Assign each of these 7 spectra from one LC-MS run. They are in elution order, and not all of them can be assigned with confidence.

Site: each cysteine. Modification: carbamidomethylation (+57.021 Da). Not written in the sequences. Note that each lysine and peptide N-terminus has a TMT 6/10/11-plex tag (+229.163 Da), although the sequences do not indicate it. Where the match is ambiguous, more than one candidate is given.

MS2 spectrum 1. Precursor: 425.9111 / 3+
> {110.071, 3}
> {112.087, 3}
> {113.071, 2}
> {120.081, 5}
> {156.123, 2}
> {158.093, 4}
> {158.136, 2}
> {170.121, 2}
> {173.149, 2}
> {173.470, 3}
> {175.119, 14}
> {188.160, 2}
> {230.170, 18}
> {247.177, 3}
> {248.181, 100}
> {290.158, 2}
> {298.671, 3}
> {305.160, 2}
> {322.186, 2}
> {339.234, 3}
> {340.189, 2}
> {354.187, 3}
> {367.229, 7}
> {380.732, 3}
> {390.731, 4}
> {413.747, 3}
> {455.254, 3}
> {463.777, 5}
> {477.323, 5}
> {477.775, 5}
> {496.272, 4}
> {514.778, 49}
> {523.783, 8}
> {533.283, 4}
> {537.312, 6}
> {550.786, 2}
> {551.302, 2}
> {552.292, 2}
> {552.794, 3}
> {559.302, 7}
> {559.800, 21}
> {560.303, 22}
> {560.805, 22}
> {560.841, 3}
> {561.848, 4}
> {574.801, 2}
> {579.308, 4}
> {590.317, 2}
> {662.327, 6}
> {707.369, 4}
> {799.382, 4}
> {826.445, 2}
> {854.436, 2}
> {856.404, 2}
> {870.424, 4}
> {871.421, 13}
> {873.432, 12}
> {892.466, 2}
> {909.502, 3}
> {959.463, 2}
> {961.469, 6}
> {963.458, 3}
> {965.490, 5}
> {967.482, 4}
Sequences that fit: unknown
Precursor neutral mass: 1274.711 Da

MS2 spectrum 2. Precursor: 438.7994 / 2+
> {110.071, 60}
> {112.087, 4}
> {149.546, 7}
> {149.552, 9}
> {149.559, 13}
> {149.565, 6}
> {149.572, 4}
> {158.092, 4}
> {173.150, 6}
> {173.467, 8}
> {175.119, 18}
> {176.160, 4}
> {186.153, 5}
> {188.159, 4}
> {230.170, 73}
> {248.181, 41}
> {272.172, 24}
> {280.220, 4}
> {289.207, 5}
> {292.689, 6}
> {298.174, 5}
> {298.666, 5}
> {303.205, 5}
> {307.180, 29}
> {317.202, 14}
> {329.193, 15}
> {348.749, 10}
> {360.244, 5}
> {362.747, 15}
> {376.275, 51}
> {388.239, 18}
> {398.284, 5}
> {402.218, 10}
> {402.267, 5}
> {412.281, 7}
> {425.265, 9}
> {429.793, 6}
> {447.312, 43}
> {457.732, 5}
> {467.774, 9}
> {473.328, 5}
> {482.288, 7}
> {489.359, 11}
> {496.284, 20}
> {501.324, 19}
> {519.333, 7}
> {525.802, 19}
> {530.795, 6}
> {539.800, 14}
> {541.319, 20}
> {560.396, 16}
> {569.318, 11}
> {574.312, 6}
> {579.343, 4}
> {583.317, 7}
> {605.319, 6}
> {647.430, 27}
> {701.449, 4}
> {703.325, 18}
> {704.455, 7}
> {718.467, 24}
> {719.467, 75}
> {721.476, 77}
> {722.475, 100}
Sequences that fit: unassigned
Precursor neutral mass: 875.584 Da

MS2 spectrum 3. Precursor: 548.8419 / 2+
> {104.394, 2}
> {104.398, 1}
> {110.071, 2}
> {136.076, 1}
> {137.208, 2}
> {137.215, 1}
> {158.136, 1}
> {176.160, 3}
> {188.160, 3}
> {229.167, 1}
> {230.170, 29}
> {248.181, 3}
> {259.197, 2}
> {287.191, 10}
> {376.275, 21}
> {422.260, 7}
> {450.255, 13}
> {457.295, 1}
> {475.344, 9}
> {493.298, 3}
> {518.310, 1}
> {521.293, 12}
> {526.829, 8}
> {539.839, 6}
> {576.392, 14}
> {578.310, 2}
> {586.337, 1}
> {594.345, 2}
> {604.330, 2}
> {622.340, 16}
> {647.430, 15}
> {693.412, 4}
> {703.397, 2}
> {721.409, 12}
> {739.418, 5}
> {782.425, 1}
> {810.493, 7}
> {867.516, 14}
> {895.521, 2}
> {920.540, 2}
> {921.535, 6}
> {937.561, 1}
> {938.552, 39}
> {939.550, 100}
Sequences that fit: unidentified
Precursor neutral mass: 1095.669 Da

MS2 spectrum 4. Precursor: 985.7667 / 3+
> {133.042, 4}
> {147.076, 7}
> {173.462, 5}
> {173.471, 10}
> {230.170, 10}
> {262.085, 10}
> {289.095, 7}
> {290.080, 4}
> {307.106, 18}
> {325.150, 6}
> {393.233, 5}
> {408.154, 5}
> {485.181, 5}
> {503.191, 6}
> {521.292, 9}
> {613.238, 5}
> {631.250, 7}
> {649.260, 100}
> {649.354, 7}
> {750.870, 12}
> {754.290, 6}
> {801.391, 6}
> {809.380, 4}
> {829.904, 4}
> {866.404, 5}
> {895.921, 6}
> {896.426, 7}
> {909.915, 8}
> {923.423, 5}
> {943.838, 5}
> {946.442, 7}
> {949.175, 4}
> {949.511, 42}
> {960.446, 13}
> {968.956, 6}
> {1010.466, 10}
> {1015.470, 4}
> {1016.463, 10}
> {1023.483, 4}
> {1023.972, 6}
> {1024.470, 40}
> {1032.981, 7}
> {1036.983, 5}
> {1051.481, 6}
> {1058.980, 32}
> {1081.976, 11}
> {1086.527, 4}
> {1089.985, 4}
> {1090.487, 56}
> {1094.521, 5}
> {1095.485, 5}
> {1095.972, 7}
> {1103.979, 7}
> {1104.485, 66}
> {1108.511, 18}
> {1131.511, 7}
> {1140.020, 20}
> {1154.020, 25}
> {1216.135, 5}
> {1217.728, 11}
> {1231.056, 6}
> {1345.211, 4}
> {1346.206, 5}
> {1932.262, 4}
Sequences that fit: no confident match
Precursor neutral mass: 2954.278 Da

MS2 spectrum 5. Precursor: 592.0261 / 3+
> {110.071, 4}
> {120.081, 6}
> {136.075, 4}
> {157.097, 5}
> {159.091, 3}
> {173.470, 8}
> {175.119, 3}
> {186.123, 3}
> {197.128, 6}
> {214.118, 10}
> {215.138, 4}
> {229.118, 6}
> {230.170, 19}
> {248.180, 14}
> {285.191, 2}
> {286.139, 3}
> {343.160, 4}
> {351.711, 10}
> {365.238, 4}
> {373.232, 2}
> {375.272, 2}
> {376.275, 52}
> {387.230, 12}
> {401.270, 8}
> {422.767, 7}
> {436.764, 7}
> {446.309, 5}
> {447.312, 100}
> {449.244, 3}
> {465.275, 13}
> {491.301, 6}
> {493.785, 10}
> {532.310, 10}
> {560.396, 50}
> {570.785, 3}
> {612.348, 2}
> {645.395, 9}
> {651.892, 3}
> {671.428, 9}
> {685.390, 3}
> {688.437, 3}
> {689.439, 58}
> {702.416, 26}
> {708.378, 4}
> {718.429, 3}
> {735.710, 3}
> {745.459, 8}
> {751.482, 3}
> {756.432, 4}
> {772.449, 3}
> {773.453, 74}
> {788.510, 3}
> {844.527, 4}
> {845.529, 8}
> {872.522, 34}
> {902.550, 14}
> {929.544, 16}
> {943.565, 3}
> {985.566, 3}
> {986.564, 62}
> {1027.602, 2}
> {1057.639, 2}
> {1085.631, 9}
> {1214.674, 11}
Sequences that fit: no reliable match
Precursor neutral mass: 1773.056 Da

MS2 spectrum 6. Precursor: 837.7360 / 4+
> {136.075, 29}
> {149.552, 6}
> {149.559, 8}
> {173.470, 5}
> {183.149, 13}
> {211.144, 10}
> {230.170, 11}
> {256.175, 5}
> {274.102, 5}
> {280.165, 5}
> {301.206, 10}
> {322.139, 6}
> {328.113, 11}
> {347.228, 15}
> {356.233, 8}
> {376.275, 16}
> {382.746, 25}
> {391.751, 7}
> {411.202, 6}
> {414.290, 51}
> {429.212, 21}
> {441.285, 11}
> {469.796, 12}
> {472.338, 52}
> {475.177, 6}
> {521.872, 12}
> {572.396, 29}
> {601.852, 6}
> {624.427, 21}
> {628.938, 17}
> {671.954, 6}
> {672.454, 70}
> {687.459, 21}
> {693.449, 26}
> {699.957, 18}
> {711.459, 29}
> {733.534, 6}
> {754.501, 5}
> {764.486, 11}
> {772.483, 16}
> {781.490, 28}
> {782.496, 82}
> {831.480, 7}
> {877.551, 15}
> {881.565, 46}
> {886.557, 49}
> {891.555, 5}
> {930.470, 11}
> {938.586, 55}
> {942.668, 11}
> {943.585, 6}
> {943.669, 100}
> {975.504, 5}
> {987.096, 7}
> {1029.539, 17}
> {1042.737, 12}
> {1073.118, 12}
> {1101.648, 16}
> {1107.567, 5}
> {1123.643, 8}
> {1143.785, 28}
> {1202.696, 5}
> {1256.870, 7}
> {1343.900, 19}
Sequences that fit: none found
Precursor neutral mass: 3346.915 Da

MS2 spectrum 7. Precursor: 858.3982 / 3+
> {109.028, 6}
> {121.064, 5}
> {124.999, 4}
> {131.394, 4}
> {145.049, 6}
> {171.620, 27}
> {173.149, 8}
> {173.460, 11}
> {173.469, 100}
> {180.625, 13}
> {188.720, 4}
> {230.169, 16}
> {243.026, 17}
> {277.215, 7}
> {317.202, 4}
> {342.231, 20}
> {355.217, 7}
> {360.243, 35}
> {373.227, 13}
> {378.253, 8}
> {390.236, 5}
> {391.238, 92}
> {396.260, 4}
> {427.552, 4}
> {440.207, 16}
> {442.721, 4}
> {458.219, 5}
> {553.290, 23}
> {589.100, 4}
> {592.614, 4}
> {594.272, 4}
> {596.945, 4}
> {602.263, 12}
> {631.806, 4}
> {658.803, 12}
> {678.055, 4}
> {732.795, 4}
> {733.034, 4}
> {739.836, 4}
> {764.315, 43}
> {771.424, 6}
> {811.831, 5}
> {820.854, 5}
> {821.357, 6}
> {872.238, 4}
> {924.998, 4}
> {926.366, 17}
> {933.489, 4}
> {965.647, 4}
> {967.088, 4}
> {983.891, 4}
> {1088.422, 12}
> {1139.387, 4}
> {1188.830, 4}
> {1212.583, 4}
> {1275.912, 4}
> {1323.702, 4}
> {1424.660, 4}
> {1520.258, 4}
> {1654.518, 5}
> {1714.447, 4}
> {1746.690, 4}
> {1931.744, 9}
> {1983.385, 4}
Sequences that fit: no reliable match
Precursor neutral mass: 2572.173 Da

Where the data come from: Sample organism: Thermochaetoides thermophila. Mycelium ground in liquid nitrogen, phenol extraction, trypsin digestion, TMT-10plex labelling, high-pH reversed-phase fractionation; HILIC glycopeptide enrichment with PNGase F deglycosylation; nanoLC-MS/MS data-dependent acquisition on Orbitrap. Sample conditions: strain: CGMCC 3.17990; material: mycelium; medium: CCM medium; time: 3 days growth; temperature: 30, 50 and 55 °C mixed in one TMT set; fraction: 15. Peptides were produced with trypsin as the protease. The measurements used Q Exactive Plus as the mass spectrometer and HCD for fragmentation.